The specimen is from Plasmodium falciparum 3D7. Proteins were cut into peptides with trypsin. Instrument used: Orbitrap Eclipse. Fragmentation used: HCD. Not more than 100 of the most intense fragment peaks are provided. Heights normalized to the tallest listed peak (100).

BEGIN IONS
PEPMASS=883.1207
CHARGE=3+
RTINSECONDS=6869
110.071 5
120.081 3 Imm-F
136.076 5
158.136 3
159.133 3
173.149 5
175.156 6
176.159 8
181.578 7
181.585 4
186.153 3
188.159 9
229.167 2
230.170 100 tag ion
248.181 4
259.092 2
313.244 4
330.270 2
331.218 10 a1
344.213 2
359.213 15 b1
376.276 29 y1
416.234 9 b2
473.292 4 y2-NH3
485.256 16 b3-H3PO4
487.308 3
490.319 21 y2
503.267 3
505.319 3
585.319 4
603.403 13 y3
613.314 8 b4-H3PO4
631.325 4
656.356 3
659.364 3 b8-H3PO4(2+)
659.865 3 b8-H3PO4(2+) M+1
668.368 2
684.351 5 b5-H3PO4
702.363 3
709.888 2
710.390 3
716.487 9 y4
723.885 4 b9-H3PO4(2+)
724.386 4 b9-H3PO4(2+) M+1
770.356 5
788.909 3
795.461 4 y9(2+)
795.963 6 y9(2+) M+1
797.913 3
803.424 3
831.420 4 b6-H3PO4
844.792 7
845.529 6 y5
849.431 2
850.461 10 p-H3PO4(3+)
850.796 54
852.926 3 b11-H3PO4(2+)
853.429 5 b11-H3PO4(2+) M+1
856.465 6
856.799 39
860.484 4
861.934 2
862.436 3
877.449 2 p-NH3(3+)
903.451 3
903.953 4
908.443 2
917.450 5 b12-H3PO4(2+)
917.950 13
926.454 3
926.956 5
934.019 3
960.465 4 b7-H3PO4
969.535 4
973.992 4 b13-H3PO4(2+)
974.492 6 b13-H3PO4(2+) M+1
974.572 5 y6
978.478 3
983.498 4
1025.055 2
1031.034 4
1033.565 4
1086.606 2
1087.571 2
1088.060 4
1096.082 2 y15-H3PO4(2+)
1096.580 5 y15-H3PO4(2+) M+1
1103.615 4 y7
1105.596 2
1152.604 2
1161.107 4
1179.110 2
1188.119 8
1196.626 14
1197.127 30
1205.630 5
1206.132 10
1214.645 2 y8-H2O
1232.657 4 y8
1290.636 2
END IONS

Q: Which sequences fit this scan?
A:
1. (tmt)-EGS(ph)QAFEK(tmt)EEEELLNK(tmt), probability 99%

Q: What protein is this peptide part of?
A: Protein KRI1, putative (PF3D7_0825500, Q8IB88), residues 213 to 228.

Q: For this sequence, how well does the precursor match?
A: The error is +0.2 ppm relative to the theoretical m/z of 883.1206.